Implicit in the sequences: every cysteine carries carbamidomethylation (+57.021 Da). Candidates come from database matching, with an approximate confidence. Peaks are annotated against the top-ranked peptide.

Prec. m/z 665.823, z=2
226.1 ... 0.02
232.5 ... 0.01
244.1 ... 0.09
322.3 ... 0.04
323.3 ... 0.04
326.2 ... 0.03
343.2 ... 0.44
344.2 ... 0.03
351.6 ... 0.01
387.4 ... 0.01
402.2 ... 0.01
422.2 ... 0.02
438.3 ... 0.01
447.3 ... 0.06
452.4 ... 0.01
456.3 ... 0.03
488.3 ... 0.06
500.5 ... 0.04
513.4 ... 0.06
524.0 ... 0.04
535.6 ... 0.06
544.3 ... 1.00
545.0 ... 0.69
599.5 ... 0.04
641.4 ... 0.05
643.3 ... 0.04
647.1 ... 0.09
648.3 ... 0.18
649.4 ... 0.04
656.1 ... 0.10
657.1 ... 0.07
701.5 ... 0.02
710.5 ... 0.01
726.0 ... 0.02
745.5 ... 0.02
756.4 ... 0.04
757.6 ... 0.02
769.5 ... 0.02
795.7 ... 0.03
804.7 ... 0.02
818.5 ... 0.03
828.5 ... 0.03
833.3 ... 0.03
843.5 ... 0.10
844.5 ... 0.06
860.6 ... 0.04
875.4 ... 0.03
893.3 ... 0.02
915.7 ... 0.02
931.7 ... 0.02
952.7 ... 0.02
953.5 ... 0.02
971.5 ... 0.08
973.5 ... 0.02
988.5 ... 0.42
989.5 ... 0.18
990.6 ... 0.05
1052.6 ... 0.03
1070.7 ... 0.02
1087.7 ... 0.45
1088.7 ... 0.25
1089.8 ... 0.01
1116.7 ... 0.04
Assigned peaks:
343.2 → y3 +PAR
456.3 → y4 +L
513.4 → y5 +G
641.4 → y6 +Q
756.4 → y7 +D
843.5 → y8 +S
1087.7 → y10 +PF
544.3 → y10(2+)
244.1 → b2 +DQ
488.3 → b4 +PF
818.5 → b7 +SDQ
875.4 → b8 +G
988.5 → b9 +L
326.2 → y3-17
226.1 → b2-18
323.3 → b3-18
971.5 → b9-17
757.6 → y7 13C
844.5 → y8 13C
989.5 → b9 13C
1088.7 → y10 13C
Leading candidate: DQPFSDQGLPAR
Confidence in the match: 99%
Other contenders: n/a
Modifications: none
Calculated mass: 1329.6313 Da
Bonds covered: 7 of 11
Precursor neutral mass: 1329.631 Da
Order taken from the database: D1-Q2, P3-F4, P10-R12

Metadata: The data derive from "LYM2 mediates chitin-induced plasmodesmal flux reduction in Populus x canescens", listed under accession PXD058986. The sample derives from Populus tremula x Populus alba. The sample: strain: INRA 717-1B4; material: leaf; extract: chitin bead affinity pull-down, SDS-PAGE gel slice in-gel tryptic digest. Digestion enzyme: trypsin. These spectra were measured on LTQ Orbitrap Velos. Fragments were measured at unit resolution, so match them within 0.5 m/z.